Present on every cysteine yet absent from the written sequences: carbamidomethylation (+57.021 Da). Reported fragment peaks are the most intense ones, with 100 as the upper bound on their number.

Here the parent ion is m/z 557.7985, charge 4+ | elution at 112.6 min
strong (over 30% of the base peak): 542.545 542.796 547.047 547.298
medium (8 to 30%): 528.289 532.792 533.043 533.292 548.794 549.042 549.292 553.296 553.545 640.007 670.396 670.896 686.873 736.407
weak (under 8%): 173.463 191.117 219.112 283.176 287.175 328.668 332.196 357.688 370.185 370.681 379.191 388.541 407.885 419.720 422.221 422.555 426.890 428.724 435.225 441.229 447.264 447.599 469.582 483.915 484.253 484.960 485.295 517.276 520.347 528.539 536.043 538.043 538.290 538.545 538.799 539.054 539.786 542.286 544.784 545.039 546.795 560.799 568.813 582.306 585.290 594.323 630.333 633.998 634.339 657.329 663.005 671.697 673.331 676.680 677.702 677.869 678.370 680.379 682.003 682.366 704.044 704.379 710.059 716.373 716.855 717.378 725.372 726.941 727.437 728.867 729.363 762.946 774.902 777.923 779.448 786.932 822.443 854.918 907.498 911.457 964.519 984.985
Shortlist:
#1 [Carbamyl]-GPLHHATVLGHTGQVCLFLK (prob. 40%)
#2 another sequence or form (prob. 60%)
Annotation:
283.18: a3
328.67: b6 2+
370.19: b7-H2O 2+
379.19: b7 2+
388.54: b11 3+
419.72: b8-H2O 2+
422.22: b12 3+
422.56: b12 3+ isotope
428.72: b8 2+
441.23: b13 3+
483.92: b14 3+
484.25: b14 3+ isotope
520.35: y4
532.79: y19 4+
533.04: y19 4+ isotope
533.29: y9 2+
553.30: precursor-H2O 4+
553.55: precursor-NH3 4+
582.31: b11 2+
585.29: b5
594.32: y16 3+
630.33: y11 2+
640.01: y17 3+
677.70: y18 3+
677.87: y12-H2O 2+
680.38: y5
686.87: y12 2+
710.06: y19 3+
716.37: b14-H2O 2+
716.86: b14-NH3 2+
725.37: b14 2+
736.41: y13 2+
774.90: b15 2+
777.92: y14-H2O 2+
779.45: y6
786.93: y14 2+
822.44: y15 2+
854.92: b16 2+
907.50: y7
911.46: b17 2+
964.52: y8
984.99: b18 2+

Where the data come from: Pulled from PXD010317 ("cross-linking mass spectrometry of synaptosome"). In terms of species, the sample is from Mus musculus. Conditions of this sample: run type: fraction series; strain: C57BL/6; material: hippocampus; extract: synaptosome fraction; treatment: DSSO cross-linking; fraction: SCX fraction 19. The protease here was trypsin. Recorded with CID fragmentation (instrument: LTQ Orbitrap Elite).